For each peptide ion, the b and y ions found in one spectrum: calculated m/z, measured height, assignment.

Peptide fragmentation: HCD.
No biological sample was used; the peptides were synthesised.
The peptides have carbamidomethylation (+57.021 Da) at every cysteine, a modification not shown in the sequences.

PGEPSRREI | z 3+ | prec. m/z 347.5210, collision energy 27
132.102:1 (y(1))
155.081:3 (b(2))
284.124:2 (b(3))
379.219:21 (y(6)++)
417.246:1 (y(3))
443.741:4 (y(7)++)
455.230:1 (b(8)++)
472.251:100 (y(8)++)
757.432:1 (y(6))

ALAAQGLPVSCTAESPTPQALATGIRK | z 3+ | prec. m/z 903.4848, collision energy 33
147.113:3 (y(1))
185.128:95 (b(2))
256.166:100 (b(3))
303.214:11 (y(2))
327.203:24 (b(4))
415.266:1 (y(8)++)
416.298:2 (y(3))
455.261:27 (b(5))
473.319:14 (y(4))
479.296:1 (y(9)++)
512.283:22 (b(6))
527.822:29 (y(10)++)
574.367:20 (y(5))
578.346:2 (y(11)++)
625.367:12 (b(7))
626.872:6 (y(12)++)
645.404:30 (y(6))
670.388:7 (y(13)++)
734.910:2 (y(14)++)
758.488:15 (y(7))
770.428:2 (y(15)++)
820.952:2 (y(16)++)
829.525:20 (y(8))
900.967:4 (y(17)++)
908.520:1 (b(10))
944.483:17 (y(18)++)
957.584:5 (y(9))
994.018:3 (y(19)++)
1042.544:85 (y(20)++)
1054.637:53 (y(10))
1099.086:7 (y(21)++)
1127.597:18 (y(22)++)
1155.684:7 (y(11))
1191.626:5 (y(23)++)
1227.145:5 (y(24)++)
1252.737:67 (y(12))
1262.663:4 (y(25)++)
1339.769:42 (y(13))
1468.812:18 (y(14))
1539.849:13 (y(15))
1640.897:9 (y(16))
1800.927:4 (y(17))
1887.959:6 (y(18))

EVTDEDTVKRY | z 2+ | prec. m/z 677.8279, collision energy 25
182.081:2 (y(1))
229.118:23 (b(2))
330.166:4 (b(3))
333.700:1 (y(5)++)
338.182:14 (y(2))
391.214:2 (y(6)++)
445.193:7 (b(4))
455.735:16 (y(7)++)
466.277:14 (y(3))
513.249:13 (y(8)++)
563.772:100 (y(9)++)
565.346:8 (y(4))
574.235:3 (b(5))
587.291:21 (b(10)++)
613.307:18 (y(10)++)
666.393:22 (y(5))
689.262:3 (b(6))
781.420:23 (y(6))
790.310:2 (b(7))
889.379:1 (b(8))
910.463:20 (y(7))
1017.474:1 (b(9))
1025.490:23 (y(8))
1126.537:52 (y(9))
1225.606:1 (y(10))

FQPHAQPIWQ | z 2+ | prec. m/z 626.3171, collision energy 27
147.076:57 (y(1))
276.134:17 (b(2))
333.156:100 (y(2))
355.174:2 (b(6)++)
403.701:9 (b(7)++)
446.240:17 (y(3))
460.243:8 (b(8)++)
488.754:1 (y(8)++)
510.246:5 (b(4))
543.293:30 (y(4))
552.783:1 (y(9)++)
553.283:14 (b(9)++)
581.283:16 (b(5))
671.351:1 (y(5))
709.342:57 (b(6))
742.388:1 (y(6))
806.394:6 (b(7))
879.447:1 (y(7))
919.478:85 (b(8))
976.500:23 (y(8))
1105.558:29 (b(9))

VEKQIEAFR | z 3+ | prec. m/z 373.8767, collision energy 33
175.119:56 (y(1))
229.118:11 (b(2))
243.140:4 (b(4)++)
322.187:29 (y(2))
357.213:5 (b(3))
364.203:4 (b(6)++)
393.224:99 (y(3))
446.256:15 (y(7)++)
485.272:23 (b(4))
510.777:3 (y(8)++)
522.267:100 (y(4))
635.351:85 (y(5))
763.410:81 (y(6))

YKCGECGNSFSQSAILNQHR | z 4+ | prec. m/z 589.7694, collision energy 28
175.119:9 (y(1))
277.643:3 (y(4)++)
292.166:18 (b(2))
312.178:11 (y(2))
319.634:5 (b(5)++)
334.185:11 (y(5)++)
356.197:2 (y(9)+++)
385.207:4 (y(10)+++)
390.727:10 (y(6)++)
399.649:7 (b(6)++)
426.246:7 (y(7)++)
428.160:3 (b(7)++)
434.230:6 (y(11)+++)
440.236:10 (y(3))
452.196:5 (b(3))
469.762:28 (y(8)++)
485.181:12 (b(8)++)
509.218:3 (b(4))
528.697:15 (b(9)++)
533.791:17 (y(9)++)
554.279:46 (y(4))
573.606:5 (y(15)+++)
577.307:100 (y(10)++)
602.232:2 (b(10)++)
638.260:10 (b(5))
645.748:3 (b(11)++)
650.841:45 (y(11)++)
667.363:49 (y(5))
688.971:9 (y(18)+++)
694.357:44 (y(12)++)
731.669:6 (y(19)+++)
751.379:12 (y(13)++)
779.890:14 (y(14)++)
780.448:25 (y(6))
798.291:4 (b(6))
855.312:7 (b(7))
859.905:5 (y(15)++)
938.517:18 (y(8))
969.355:6 (b(8))
1056.387:5 (b(9))
1066.575:2 (y(9))
1153.607:3 (y(10))

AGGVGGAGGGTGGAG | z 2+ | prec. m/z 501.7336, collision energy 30
129.066:47 (b(2))
147.076:86 (y(2))
186.087:61 (b(3))
204.098:23 (y(3))
261.119:28 (y(4))
285.156:45 (b(4))
342.177:15 (b(5))
362.167:15 (y(5))
399.199:11 (b(6))
419.188:9 (y(6))
470.236:21 (b(7))
476.210:10 (y(7))
533.231:28 (y(8))
604.269:9 (y(9))
641.300:9 (b(10))
661.290:11 (y(10))
718.311:21 (y(11))
742.348:8 (b(11))
799.369:12 (b(12))
856.391:100 (b(13))

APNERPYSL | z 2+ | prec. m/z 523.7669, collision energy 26
132.102:21 (y(1))
169.097:9 (b(2))
219.134:10 (y(2))
414.704:8 (b(7)++)
439.722:4 (y(7)++)
458.220:17 (b(8)++)
479.250:9 (y(4))
488.248:100 (y(8)++)
568.284:4 (b(5))
635.351:7 (y(5))
764.394:8 (y(6))
828.400:9 (b(7))
878.437:34 (y(7))
915.432:6 (b(8))
975.489:5 (y(8))

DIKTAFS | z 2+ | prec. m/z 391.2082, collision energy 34
106.050:100 (y(1))
229.118:10 (b(2))
253.118:21 (y(2))
277.153:1 (y(5)++)
324.155:1 (y(3))
357.213:8 (b(3))
425.203:2 (y(4))
458.261:15 (b(4))
529.298:30 (b(5))
553.298:42 (y(5))
676.366:3 (b(6))

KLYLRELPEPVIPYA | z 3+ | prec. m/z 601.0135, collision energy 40
242.186:10 (b(2))
253.118:90 (y(2))
350.171:100 (y(3))
402.242:5 (b(6)++)
405.250:2 (b(3))
458.784:23 (b(7)++)
463.255:2 (y(4))
507.311:32 (b(8)++)
518.334:4 (b(4))
571.832:67 (b(9)++)
620.358:80 (b(10)++)
669.893:17 (b(11)++)
674.435:7 (b(5))
726.435:3 (b(12)++)
803.477:14 (b(6))
916.561:47 (b(7))
1013.614:9 (b(8))
1142.657:70 (b(9))

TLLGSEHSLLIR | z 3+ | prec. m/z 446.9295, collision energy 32
175.119:25 (y(1))
215.139:44 (b(2))
288.203:10 (y(2))
328.223:1 (b(3))
369.735:53 (y(6)++)
401.287:17 (y(3))
434.256:8 (y(7)++)
477.772:26 (y(8)++)
506.283:100 (y(9)++)
514.371:21 (y(4))
562.825:100 (y(10)++)
601.403:79 (y(5))
619.367:4 (y(11)++)
738.462:43 (y(6))
867.505:8 (y(7))
954.537:7 (y(8))
1011.558:14 (y(9))

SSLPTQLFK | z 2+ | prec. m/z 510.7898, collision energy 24
147.113:2 (y(1))
175.071:8 (b(2))
288.155:6 (b(3))
294.181:2 (y(2))
367.216:24 (y(6)++)
407.265:1 (y(3))
423.758:20 (y(7)++)
636.372:4 (y(5))
733.424:100 (y(6))
846.508:13 (y(7))
933.540:1 (y(8))

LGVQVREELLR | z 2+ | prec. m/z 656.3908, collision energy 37
171.113:14 (b(2))
175.119:100 (y(1))
270.181:6 (b(3))
288.203:4 (y(2))
398.240:5 (b(4))
401.287:28 (y(3))
457.775:5 (y(7)++)
530.330:21 (y(4))
653.409:4 (b(6))
659.372:20 (y(5))
782.452:13 (b(7))
911.495:48 (b(8))
1024.579:32 (b(9))
1137.663:20 (b(10))